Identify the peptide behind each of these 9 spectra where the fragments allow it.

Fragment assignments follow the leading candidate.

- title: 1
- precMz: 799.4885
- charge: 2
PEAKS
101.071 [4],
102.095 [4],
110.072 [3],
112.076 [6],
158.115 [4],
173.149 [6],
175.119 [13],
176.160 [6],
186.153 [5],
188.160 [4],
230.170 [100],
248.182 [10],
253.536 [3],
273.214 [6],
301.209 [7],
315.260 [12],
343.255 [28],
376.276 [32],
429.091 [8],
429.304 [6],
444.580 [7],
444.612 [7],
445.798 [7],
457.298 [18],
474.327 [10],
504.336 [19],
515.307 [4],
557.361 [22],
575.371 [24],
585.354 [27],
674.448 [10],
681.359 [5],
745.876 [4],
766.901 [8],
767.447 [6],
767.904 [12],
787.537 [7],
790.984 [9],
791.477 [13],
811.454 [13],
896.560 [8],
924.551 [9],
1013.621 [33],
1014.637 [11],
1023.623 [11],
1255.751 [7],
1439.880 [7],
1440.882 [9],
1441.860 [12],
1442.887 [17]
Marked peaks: 376.28 is y1 | 504.34 is y2 | 575.37 is y3 | 674.45 is y4 | 787.54 is y5 | 1013.62 is y7 | 343.26 is b1 | 457.30 is b2 | 585.35 is b3 | 811.45 is b5 | 924.55 is b6 | 1023.62 is b7 | 315.26 is a1 | 429.30 is a2 | 557.36 is a3 | 790.98 is prec-17^2+ | 101.07 is immonium Q | 230.17 is intact tag
Sequence: (tmt)-LNQPELVAQK(tmt)
How sure: 0.99
Calculated mass: 1596.9605 Da | Explained intensity: 61% | Bond coverage: 8 of 9 | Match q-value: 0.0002 | Residues the ladder does not order: P4-E5

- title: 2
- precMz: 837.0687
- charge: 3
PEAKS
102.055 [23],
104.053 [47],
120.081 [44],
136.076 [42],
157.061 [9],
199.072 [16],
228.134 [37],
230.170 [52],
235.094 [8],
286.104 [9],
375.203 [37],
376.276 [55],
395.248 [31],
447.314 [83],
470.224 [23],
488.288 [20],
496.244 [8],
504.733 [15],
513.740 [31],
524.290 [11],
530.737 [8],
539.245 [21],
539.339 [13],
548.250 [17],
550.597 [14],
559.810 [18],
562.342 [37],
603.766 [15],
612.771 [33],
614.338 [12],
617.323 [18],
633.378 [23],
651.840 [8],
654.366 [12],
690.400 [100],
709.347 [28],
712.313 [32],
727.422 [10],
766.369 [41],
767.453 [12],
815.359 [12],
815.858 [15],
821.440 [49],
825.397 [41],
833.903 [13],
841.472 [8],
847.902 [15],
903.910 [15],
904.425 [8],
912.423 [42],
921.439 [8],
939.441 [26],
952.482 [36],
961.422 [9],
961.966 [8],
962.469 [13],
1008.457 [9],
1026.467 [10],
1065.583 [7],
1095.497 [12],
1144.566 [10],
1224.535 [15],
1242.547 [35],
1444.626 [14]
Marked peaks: 376.28 is y1 | 447.31 is y2 | 562.34 is y3 | 633.38 is y4 | 690.40 is y5 | 821.44 is y6 | 952.48 is y7 | 712.31 is b4 | 825.40 is b5 | 939.44 is b6 | 1026.47 is b7 | 1242.55 is b9 | 1444.63 is b11 | 833.90 is y14-18^2+ | 614.34 is b4-98 | 727.42 is b5-98 | 1008.46 is b7-18 | 1095.50 is b8-18 | 1144.57 is b9-98 | 1224.54 is b9-18 | 228.13 is int. LN | 102.06 is immonium E | 104.05 is immonium M | 230.17 is intact tag
Sequence: (tmt)-SS(ph)LDLNSSEMAIMMGADAK(tmt)
How sure: 0.85
Runners-up: (tmt)-S(ph)SLDLNSSEMAIMMGADAK(tmt) (0.15)
These differ only in where the modification sits.
Calculated mass: 2508.1717 Da | Explained intensity: 52% | Bond coverage: 13 of 18 | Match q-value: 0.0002 | Residues the ladder does not order: S1-D4, S8-E9, M10-A11

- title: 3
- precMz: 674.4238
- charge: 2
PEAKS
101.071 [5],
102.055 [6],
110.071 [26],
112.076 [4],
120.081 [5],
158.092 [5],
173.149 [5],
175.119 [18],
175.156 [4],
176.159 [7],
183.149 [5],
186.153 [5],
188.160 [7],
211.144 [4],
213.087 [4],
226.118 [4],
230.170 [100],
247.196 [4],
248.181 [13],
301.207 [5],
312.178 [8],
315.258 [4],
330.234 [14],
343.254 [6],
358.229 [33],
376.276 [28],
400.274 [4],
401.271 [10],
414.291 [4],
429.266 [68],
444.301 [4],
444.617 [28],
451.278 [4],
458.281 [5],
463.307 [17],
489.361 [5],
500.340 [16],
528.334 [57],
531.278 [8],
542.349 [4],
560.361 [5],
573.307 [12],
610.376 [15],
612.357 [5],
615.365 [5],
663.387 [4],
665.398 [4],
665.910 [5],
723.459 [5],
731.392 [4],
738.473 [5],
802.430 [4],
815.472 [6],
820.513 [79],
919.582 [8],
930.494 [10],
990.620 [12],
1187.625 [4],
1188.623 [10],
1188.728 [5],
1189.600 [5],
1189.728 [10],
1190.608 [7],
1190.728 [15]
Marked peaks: 376.28 is y1 | 463.31 is y2 | 610.38 is y3 | 723.46 is y4 | 820.51 is y5 | 919.58 is y6 | 990.62 is y7 | 358.23 is b1 | 429.27 is b2 | 528.33 is b3 | 738.47 is b5 | 330.23 is a1 | 401.27 is a2 | 500.34 is a3 | 665.91 is prec-17^2+ | 183.15 is int. PL-28 | 211.14 is int. PL | 101.07 is immonium Q | 120.08 is immonium F | 230.17 is intact tag
Sequence: (tmt)-QAVPLFSK(tmt)
How sure: 0.99
Calculated mass: 1346.8328 Da | Explained intensity: 61% | Bond coverage: 7 of 7 | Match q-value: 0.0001 | Residues the ladder does not order: none

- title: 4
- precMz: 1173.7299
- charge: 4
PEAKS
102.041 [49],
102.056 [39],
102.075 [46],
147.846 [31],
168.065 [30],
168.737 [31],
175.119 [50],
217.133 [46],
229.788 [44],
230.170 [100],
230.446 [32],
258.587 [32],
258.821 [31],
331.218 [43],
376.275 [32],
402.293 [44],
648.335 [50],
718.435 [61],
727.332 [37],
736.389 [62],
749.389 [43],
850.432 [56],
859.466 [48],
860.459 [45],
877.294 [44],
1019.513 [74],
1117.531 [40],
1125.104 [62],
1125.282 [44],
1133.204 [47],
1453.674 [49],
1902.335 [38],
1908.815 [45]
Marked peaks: 175.12 is y1 | 648.34 is y6 | 749.39 is y7 | 850.43 is y8 | 1453.67 is y13 | 727.33 is y13^2+ | 331.22 is b1 | 736.39 is b4 | 1019.51 is b7 | 102.06 is immonium E | 230.17 is intact tag
Sequence: (tmt)-TQNYPADWS(ph)DDESNNPFSSTDANGDSNPFDEDTTSGTEVR
How sure: 0.15
Runners-up: (tmt)-TQNYPADWSDDES(ph)NNPFSSTDANGDSNPFDEDTTSGTEVR (0.10); (tmt)-TQNYPADWSDDESNNPFS(ph)STDANGDSNPFDEDTTSGTEVR (0.10); (tmt)-TQNYPADWSDDESNNPFSS(ph)TDANGDSNPFDEDTTSGTEVR (0.10)
These differ only in where the modification sits.

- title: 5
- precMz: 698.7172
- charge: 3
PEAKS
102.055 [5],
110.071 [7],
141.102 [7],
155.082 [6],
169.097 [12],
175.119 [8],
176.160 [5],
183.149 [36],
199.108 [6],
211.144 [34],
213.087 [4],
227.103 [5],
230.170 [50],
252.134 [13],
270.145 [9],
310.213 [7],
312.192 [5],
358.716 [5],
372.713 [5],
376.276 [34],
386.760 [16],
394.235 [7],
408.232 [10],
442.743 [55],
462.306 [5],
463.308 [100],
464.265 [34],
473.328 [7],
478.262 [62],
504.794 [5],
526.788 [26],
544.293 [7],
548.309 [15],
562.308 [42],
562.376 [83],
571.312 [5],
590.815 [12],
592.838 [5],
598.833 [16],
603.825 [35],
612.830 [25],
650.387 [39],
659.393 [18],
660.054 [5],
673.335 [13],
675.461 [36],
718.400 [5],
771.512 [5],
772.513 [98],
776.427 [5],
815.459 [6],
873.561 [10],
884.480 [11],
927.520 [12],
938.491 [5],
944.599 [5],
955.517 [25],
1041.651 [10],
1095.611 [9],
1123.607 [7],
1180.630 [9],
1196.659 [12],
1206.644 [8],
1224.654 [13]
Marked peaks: 376.28 is y1 | 463.31 is y2 | 562.38 is y3 | 675.46 is y4 | 772.51 is y5 | 386.76 is y5^2+ | 873.56 is y6 | 944.60 is y7 | 1041.65 is y8 | 372.71 is b4^2+ | 815.46 is b5 | 408.23 is b5^2+ | 884.48 is b6-98 | 442.74 is b6-98^2+ | 955.52 is b7-98 | 478.26 is b7-98^2+ | 526.79 is b8-98^2+ | 1123.61 is b9-98 | 562.31 is b9-98^2+ | 1224.65 is b10-98 | 612.83 is b10-98^2+ | 141.10 is int. AP-28 | 169.10 is int. AP | 183.15 is int. PL-28 | 199.11 is int. TP | 211.14 is int. PL | 252.13 is int. PAT-18 | 270.15 is int. PAT | 310.21 is int. PLV | 312.19 is int. TPL | 102.06 is immonium E | 230.17 is intact tag
Sequence: (tmt)-REQTAS(ph)APATPLVSK(tmt)
How sure: 0.99
Calculated mass: 2093.1288 Da | Explained intensity: 72% | Bond coverage: 10 of 14 | Residues the ladder does not order: R1-T4, S6-A7

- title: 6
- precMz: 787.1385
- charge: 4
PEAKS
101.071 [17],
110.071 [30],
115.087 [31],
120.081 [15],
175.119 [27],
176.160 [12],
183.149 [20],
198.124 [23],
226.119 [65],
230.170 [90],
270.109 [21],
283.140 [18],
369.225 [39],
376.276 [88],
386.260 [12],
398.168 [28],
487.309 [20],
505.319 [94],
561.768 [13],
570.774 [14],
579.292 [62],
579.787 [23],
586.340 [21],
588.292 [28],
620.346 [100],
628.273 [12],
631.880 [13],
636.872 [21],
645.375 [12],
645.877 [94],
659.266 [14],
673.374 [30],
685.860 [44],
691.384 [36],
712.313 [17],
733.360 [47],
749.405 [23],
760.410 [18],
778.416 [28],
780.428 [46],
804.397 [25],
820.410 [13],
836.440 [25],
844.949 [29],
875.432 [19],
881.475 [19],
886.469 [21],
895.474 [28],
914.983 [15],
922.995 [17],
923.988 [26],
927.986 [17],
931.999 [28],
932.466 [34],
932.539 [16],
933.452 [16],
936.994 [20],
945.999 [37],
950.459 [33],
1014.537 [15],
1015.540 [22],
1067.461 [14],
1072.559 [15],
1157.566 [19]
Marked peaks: 376.28 is y1 | 505.32 is y2 | 620.35 is y3 | 691.38 is y4 | 628.27 is y9^2+ | 749.41 is b5 | 836.44 is b6 | 645.88 is b8^2+ | 780.43 is b11^2+ | 844.95 is b12^2+ | 895.47 is b13^2+ | 946.00 is b14^2+ | 487.31 is y2-18 | 673.37 is y4-18 | 760.41 is y5-98 | 875.43 is y6-98 | 1157.57 is y9-98 | 636.87 is b8-18^2+ | 886.47 is b13-18^2+ | 936.99 is b14-18^2+ | 198.12 is int. PQ-28 | 226.12 is int. PQ | 270.11 is int. PGD | 283.14 is int. PQG | 398.17 is int. PQGD | 101.07 is immonium Q | 120.08 is immonium F | 230.17 is intact tag
Sequence: (tmt)-SFDLGSPK(tmt)PGDETTPQGDS(ph)ADEK(tmt)
How sure: 0.65
Runners-up: (tmt)-SFDLGSPK(tmt)PGDETT(ph)PQGDSADEK(tmt) (0.20); (tmt)-SFDLGSPK(tmt)PGDET(ph)TPQGDSADEK(tmt) (0.05)
These differ only in where the modification sits.

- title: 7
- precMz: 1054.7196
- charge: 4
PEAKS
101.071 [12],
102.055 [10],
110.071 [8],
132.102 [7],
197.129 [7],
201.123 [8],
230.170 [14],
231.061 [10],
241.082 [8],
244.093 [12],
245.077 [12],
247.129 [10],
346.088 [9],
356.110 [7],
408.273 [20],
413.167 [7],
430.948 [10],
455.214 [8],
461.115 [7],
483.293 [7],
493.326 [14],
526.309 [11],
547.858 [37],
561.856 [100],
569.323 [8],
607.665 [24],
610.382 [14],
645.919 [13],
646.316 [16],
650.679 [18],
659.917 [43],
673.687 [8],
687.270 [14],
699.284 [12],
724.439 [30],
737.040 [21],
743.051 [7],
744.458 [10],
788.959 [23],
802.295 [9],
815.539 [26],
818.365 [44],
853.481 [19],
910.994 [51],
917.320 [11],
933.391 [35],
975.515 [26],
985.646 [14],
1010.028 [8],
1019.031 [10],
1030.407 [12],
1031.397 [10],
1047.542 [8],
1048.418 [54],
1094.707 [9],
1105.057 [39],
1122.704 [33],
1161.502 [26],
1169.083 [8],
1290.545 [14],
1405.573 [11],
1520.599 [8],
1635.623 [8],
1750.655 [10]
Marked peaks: 132.10 is y1 | 247.13 is y2 | 646.32 is y5 | 818.37 is y7 | 933.39 is y8 | 1048.42 is y9 | 1161.50 is y10 | 1290.55 is y11 | 1405.57 is y12 | 1520.60 is y13 | 1635.62 is y14 | 1750.66 is y15 | 815.54 is b3 | 408.27 is b3^2+ | 985.65 is b5 | 493.33 is b5^2+ | 1122.70 is b6 | 561.86 is b6^2+ | 610.38 is b7^2+ | 659.92 is b8^2+ | 724.44 is b9^2+ | 483.29 is b9^3+ | 788.96 is b10^2+ | 526.31 is b10^3+ | 853.48 is b11^2+ | 569.32 is b11^3+ | 910.99 is b12^2+ | 607.67 is b12^3+ | 975.52 is b13^2+ | 650.68 is b13^3+ | 1019.03 is b14^2+ | 1047.54 is b15^2+ | 1105.06 is b16^2+ | 737.04 is b16^3+ | 1169.08 is b17^2+ | 1030.41 is y9-18 | 1031.40 is y9-17 | 1010.03 is b14-18^2+ | 1094.71 is a6 | 197.13 is int. PV | 231.06 is int. DD | 244.09 is int. DQ | 245.08 is int. ED | 346.09 is int. DDD | 455.21 is int. PVEE | 461.12 is int. DDDD | 699.28 is int. PVEEED | 101.07 is immonium Q | 102.06 is immonium E | 110.07 is immonium H | 230.17 is intact tag
Sequence: (tmt)-LK(tmt)DLGHPVEEEDESGDQEDDDDELDDGDRDQDI
How sure: 0.99
Calculated mass: 4214.8413 Da | Explained intensity: 87% | Bond coverage: 26 of 32 | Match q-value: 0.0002 | Residues the ladder does not order: L1-D3, L4-G5, G27-D28, R29-Q31

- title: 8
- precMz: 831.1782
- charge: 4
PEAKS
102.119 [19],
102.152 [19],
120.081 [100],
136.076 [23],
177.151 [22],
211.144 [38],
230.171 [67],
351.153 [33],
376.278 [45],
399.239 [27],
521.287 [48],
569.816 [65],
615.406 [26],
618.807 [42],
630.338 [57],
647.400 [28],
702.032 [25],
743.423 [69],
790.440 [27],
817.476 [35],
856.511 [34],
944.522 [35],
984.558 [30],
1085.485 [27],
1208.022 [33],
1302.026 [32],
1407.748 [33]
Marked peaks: 376.28 is y1 | 647.40 is y4 | 618.81 is y9^2+ | 630.34 is b4 | 743.42 is b5 | 856.51 is b6 | 984.56 is b7 | 944.52 is y7-98 | 521.29 is y8-98^2+ | 569.82 is y9-98^2+ | 230.17 is intact tag
Sequence: (tmt)-EAEALLQSMGLTTDSPIVPPPMS(ph)PSSK(tmt)
How sure: 0.90
Calculated mass: 3320.6691 Da | Explained intensity: 50% | Bond coverage: 7 of 26 | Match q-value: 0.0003 | Residues the ladder does not order: E1-A4, S8-V18, P19-S23, P24-S26

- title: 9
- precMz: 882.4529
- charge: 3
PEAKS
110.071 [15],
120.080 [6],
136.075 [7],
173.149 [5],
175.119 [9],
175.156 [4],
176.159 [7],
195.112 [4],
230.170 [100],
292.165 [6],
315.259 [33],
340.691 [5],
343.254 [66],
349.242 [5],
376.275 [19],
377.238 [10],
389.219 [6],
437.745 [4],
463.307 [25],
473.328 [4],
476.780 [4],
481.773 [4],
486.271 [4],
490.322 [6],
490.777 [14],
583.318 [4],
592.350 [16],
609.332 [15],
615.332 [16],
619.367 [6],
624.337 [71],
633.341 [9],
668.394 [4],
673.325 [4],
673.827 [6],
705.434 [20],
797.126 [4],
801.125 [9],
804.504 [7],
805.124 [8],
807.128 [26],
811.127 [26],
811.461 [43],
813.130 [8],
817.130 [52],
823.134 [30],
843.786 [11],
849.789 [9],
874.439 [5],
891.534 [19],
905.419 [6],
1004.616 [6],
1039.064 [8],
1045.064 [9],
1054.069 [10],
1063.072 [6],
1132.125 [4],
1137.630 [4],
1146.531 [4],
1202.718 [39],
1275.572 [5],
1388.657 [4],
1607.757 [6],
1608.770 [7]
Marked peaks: 376.28 is y1 | 463.31 is y2 | 592.35 is y3 | 705.43 is y4 | 804.50 is y5 | 891.53 is y6 | 1004.62 is y7 | 1202.72 is y9 | 343.25 is b1 | 668.39 is b4 | 490.78 is b7-98^2+ | 673.33 is b10-98^2+ | 315.26 is a1 | 849.79 is prec-98^3+ | 230.17 is intact tag | 673.83 is b10-98^2+ M+1
Sequence: (tmt)-LPNNS(ph)SRPST(ph)PTISVLESK(tmt)
How sure: 0.35
Runners-up: (tmt)-LPNNSS(ph)RPST(ph)PTISVLESK(tmt) (0.25); (tmt)-LPNNS(ph)SRPS(ph)TPTISVLESK(tmt) (0.20); (tmt)-LPNNSS(ph)RPS(ph)TPTISVLESK(tmt) (0.15)
These differ only in where the modification sits.

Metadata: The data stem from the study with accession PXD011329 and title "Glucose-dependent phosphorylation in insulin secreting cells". Origin (species): Rattus norvegicus. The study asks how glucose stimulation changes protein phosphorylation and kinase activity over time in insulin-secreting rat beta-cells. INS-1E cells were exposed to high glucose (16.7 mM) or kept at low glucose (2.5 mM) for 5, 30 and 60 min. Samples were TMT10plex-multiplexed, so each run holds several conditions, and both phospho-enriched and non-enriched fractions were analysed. Protease used: trypsin. The data come from LTQ Orbitrap Elite.